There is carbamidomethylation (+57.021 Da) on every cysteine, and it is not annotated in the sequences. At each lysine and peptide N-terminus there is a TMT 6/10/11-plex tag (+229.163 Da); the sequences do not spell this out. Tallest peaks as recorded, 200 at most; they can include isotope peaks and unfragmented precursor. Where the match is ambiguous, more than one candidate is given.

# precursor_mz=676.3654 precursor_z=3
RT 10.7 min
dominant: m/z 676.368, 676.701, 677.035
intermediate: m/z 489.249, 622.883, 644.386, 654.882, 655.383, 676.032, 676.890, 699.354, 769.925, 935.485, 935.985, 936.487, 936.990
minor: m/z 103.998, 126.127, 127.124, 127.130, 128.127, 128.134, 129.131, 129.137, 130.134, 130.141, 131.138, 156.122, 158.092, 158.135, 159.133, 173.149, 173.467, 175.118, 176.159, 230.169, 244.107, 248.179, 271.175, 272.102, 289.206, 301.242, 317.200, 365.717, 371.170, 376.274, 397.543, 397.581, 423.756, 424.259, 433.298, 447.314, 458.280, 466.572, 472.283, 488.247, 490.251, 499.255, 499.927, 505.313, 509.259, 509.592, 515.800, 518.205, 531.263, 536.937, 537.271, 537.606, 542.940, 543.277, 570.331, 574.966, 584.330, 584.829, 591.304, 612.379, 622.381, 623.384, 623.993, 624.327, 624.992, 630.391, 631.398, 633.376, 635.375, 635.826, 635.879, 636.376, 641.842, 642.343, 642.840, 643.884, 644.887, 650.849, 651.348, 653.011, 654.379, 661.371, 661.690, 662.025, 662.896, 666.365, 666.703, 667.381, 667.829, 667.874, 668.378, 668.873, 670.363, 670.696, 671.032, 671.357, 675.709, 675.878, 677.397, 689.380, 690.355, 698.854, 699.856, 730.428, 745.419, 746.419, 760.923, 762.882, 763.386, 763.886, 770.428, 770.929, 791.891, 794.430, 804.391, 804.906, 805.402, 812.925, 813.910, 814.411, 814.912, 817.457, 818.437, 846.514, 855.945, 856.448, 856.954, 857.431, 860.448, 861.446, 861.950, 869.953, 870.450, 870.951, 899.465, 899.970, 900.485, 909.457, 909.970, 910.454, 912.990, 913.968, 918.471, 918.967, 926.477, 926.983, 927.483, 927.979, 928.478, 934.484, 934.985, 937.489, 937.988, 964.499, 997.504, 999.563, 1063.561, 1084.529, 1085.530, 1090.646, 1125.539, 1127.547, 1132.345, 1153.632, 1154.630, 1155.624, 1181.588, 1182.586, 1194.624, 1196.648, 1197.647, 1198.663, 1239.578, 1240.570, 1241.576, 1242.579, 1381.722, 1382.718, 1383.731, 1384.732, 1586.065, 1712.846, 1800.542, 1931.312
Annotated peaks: 126.127 = reporter ion, 127.124 = reporter ion, 127.130 = reporter ion, 128.127 = reporter ion, 128.134 = reporter ion, 129.131 = reporter ion, 129.137 = reporter ion, 130.134 = reporter ion, 130.141 = reporter ion, 131.138 = reporter ion, 158.092 = y1-NH3, 175.118 = y1, 230.169 = intact tag, 271.175 = y2-NH3, 289.206 = a1, 317.200 = b1, 423.756 = b4²⁺, 424.259 = b4²⁺ iso1, 472.283 = b5²⁺, 489.249 = b3, 490.251 = b3 iso1, 499.255 = y8²⁺, 515.800 = b6²⁺, 584.330 = b7²⁺, 584.829 = b7²⁺ iso1, 591.304 = y10²⁺, 612.379 = y5-H2O, 630.391 = y5, 631.398 = y5 iso1, 641.842 = b8²⁺, 642.343 = b8²⁺ iso1, 642.840 = b8²⁺ iso2, 670.363 = parent-H2O³⁺, 670.696 = parent-NH3³⁺, 671.032 = parent-NH3³⁺ iso1, 676.368 = parent³⁺, 676.701 = parent³⁺ iso1, 677.035 = parent³⁺ iso2, 690.355 = b9-H2O²⁺, 699.354 = b9²⁺, 699.856 = b9²⁺ iso1, 745.419 = y6, 746.419 = y6 iso1, 760.923 = y11-H2O²⁺, 763.386 = b10²⁺, 763.886 = b10²⁺ iso1, 769.925 = y11²⁺, 770.428 = y11²⁺ iso1, 770.929 = y11²⁺ iso2, 804.906 = b11-H2O²⁺, 805.402 = b11-H2O²⁺ iso1, 813.910 = b11²⁺, 814.411 = b11²⁺ iso1, 814.912 = b11²⁺ iso2, 818.437 = y12-H2O²⁺, 846.514 = b4, 855.945 = y13²⁺, 860.448 = y7, 861.446 = b12-H2O²⁺, 861.950 = b12-H2O²⁺ iso1, 870.450 = b12²⁺, 870.951 = b12²⁺ iso1, 918.471 = b13-NH3²⁺, 918.967 = b13-NH3²⁺ iso1, 926.983 = b13²⁺, 927.483 = b13²⁺ iso1, 927.979 = b13²⁺ iso2, 928.478 = b13²⁺ iso3, 997.504 = y8, 1084.529 = y9, 1085.530 = y9 iso1, 1181.588 = y10, 1182.586 = y10 iso1
Candidate: SGDKPSHDDQTLLR
Estimated probability: 0.99
Modified residues: only the fixed ones
Formula: C80[13C]8H145N23[15N]2O29
Precursor error: -5.2 ppm
Intensity explained: 63%
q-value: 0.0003
Source protein: CRAL-TRIO domain-containing protein (CTHT_0037480, G0S7Y8)
Organism: Chaetomium thermophilum
Precursor neutral mass: 2026.074 Da
Order not fixed by the main ion series: G2-D3

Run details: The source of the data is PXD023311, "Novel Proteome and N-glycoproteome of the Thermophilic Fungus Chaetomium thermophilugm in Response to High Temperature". Taxon: Thermochaetoides thermophila. Proteins were subjected to digestion with trypsin. Fragmentation by HCD; spectra measured on Q Exactive Plus.